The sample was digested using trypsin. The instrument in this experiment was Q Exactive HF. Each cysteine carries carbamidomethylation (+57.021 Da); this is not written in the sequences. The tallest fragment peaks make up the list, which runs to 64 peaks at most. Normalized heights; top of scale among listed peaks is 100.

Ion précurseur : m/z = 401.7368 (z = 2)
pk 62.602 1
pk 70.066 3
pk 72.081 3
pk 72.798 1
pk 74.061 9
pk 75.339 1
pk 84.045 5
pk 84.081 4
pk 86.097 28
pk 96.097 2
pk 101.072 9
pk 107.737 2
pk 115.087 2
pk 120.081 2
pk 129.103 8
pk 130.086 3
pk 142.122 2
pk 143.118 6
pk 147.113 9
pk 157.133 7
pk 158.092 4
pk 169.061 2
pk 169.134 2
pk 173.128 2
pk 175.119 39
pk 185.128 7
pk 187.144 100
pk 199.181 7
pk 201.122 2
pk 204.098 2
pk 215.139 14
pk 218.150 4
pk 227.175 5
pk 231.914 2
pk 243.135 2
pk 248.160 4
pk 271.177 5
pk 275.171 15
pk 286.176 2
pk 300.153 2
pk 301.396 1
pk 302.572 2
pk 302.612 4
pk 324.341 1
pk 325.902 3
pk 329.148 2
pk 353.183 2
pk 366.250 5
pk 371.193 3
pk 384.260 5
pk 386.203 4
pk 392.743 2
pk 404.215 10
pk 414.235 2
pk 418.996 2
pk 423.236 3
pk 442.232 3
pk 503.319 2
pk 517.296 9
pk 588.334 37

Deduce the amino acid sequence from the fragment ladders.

The precursor ion (m/z 401.7368, charge 2+) has a neutral mass of 801.459 Da.

y series, reading in from the C-terminus, initial value water plus a proton (19.018):
y1 147.113: +128.095 = K
y2 218.150: +71.037 = A
y3 275.171: +57.021 = G
y4 404.215: +129.044 = E
y5 517.296: +113.081 = L/I
y6 588.334: +71.038 = A
Going from the last y ion to the whole peptide (MH+): 214.13 = a gap that may be L/I + T (this step gives no order)

b ions: N-terminus first, starting mass one proton (1.007):
b2 215.139: +214.132 = a gap that may be L/I + T (this step gives no order)
b3 286.176: +71.037 = A

Sequence with mass gaps: [214.132]ALEGAK. Read L as L or I.

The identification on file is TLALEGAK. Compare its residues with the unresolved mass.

214.132: TL, 214.132 by calculation
The peptide's calculated mass is 801.460 Da.

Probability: 0.99
Fragment ions: {"147.113": "y1 +K", "218.150": "y2 +A", "275.171": "y3 +G", "404.215": "y4 +E", "517.296": "y5 +L", "588.334": "y6 +A", "215.139": "b2 +TL", "286.176": "b3 +A", "129.103": "y1-18", "130.086": "y1-17", "201.122": "y2-17", "386.203": "y4-18", "74.061": "a1", "187.144": "a2", "157.133": "internal LA-28", "185.128": "internal LA", "243.135": "internal LE", "300.153": "internal LEG", "371.193": "internal ALEG", "84.045": "immonium E-18", "84.081": "immonium K-17", "86.097": "immonium L/I"}